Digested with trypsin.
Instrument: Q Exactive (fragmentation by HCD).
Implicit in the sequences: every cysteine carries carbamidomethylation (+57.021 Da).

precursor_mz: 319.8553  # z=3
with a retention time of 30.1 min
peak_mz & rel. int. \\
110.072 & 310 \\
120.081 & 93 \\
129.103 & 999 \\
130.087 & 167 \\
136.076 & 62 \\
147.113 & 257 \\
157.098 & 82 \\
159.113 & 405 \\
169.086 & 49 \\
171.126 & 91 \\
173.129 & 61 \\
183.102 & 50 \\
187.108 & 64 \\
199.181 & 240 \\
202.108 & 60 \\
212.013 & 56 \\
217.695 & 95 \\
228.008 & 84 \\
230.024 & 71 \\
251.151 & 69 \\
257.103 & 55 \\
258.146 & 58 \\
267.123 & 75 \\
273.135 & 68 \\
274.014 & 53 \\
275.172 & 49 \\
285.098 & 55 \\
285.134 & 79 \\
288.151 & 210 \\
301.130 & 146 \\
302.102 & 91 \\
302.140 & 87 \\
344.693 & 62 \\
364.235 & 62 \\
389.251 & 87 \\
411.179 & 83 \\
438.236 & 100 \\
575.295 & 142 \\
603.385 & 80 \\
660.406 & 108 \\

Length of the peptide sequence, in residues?
Length: 8 residues.

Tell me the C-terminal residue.
Lysine, written K.

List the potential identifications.
GVLIHYQK, near certain, 99%

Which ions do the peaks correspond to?
110.072 is immonium H, 129.103 is a2+, 130.087 is y1-NH3+, 136.076 is immonium Y, 147.113 is y1+, 157.098 is b2+, 251.151 is int. IH, 258.146 is y2-NH3+, 273.135 is int. HY-CO, 275.172 is y2+, 288.151 is y4++, 301.130 is int. HY, 344.693 is y5++, 364.235 is int. LIH, 438.236 is y3+, 575.295 is y4+

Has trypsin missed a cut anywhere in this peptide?
No missed sites.